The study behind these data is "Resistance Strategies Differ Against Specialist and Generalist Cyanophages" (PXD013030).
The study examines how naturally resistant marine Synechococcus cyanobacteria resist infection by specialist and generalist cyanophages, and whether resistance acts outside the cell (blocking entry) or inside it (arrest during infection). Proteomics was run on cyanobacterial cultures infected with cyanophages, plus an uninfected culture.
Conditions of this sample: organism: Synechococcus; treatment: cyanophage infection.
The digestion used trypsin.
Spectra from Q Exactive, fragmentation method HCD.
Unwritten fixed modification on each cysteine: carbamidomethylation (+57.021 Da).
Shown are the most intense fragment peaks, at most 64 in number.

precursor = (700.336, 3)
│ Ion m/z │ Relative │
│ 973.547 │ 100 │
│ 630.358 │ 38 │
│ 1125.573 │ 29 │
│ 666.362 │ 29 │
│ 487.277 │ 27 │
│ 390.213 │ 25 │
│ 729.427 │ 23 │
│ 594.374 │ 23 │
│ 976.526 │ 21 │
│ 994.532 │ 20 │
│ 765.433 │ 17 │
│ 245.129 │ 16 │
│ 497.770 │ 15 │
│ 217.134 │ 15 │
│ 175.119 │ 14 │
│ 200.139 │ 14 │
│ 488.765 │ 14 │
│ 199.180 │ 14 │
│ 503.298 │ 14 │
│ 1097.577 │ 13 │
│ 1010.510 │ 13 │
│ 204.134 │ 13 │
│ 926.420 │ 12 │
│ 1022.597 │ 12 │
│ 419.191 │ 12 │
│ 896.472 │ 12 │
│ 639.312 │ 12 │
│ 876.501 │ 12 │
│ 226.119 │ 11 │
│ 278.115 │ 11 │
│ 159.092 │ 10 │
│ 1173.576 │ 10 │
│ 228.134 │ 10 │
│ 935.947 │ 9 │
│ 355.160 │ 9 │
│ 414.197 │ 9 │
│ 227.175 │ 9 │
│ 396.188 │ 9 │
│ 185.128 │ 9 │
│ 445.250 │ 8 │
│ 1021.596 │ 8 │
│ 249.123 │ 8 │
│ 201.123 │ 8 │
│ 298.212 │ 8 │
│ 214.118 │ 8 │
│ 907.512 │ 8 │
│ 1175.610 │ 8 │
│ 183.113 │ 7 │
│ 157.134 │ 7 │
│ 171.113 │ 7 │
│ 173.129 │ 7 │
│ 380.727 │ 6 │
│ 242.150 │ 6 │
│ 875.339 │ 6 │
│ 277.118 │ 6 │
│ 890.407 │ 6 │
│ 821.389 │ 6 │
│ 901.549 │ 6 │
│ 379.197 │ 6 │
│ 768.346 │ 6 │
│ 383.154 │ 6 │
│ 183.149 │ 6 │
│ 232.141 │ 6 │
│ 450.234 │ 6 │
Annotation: no ion series assigned
Putative peptide: unknown
Precursor neutral mass: 2097.986 Da